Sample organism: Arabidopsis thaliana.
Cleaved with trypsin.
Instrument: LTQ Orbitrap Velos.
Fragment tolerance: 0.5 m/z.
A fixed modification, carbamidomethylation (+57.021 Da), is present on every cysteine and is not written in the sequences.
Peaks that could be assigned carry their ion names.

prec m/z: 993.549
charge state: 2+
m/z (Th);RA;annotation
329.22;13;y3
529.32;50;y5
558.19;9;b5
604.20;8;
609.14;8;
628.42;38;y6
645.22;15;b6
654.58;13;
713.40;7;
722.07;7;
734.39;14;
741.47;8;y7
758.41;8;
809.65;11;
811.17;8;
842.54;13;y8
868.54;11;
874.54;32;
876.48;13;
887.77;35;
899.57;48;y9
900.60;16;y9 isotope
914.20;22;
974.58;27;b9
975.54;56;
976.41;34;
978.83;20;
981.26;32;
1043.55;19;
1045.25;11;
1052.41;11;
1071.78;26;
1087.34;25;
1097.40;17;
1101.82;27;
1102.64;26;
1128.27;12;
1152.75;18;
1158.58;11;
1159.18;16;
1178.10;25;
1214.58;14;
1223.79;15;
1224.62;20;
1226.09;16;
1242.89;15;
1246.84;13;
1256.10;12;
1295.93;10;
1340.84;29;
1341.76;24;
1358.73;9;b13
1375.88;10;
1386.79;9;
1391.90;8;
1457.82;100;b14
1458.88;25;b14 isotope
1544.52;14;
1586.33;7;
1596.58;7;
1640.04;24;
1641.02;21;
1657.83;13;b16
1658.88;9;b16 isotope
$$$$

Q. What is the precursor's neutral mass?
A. The calculation (m/z − 1.00728) × 2 returns 1985.083 Da.

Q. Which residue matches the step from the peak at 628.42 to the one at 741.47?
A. Subtraction gives 113.05, which matches the residue mass of leucine or isoleucine (L/I) (113.08).

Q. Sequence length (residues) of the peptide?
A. 19 residues long.

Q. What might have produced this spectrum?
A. [Gln->pyro-Glu]-QVFSLSVTEIGTLVSLGPR
Assignment confidence: 0.99